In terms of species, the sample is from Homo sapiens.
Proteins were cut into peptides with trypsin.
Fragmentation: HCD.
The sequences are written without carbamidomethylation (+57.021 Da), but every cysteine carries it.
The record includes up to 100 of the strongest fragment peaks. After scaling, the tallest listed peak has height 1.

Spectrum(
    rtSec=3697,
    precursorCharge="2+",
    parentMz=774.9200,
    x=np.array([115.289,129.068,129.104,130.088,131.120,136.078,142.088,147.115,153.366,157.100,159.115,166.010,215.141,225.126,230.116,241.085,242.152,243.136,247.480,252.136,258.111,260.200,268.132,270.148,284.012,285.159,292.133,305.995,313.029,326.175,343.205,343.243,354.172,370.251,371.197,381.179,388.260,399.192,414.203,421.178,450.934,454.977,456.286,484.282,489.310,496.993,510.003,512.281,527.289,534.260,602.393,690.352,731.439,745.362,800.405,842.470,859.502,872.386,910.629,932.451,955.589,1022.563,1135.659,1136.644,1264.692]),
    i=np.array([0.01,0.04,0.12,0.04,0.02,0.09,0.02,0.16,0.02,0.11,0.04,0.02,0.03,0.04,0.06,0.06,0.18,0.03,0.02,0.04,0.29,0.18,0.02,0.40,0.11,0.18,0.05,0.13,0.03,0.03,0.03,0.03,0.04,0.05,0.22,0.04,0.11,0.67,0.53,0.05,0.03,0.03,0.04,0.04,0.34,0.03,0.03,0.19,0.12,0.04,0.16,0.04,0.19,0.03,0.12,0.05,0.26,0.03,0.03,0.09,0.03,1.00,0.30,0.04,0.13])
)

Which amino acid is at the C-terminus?
It is lysine (K).

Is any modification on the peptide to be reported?
Yes, modified as follows: carbamylation on the N-terminus.

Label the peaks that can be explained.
{"y1 +K": 147.115, "y2 +L": 260.200, "y3 +Q": 388.260, "y4 +T": 489.310, "y5 +L": 602.393, "y6 +E": 731.439, "y7 +Q": 859.502, "y8 +Y": 1022.563, "y10 +EI": 1264.692, "b1 +(carb)-L": 157.100, "b2 +Q": 285.159, "b3 +E": 414.203, "b4 +I": 527.289, "b5 +Y": 690.352, "y1-NH3": 130.088, "y3-H2O": 370.251, "y7-NH3": 842.470, "b2-NH3": 268.132, "b6-H2O": 800.405, "a1": 129.104, "int. LT": 215.141, "int. EI-H2O": 225.126, "int. TQ": 230.116, "int. QL": 242.152, "int. EI": 243.136, "int. QE": 258.111, "int. YQ": 292.133, "int. QEI": 371.197, "int. YQE": 421.178, "int. LTQL": 456.286, "int. QEIY": 534.260, "Imm-Y": 136.078}

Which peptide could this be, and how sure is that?
(carb)-LQEIYQELTQLK
ID confidence: almost certain, 99%

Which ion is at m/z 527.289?
For m/z 527.289, the assignment is b4: the first 4 residues (LQEI), charge 1+.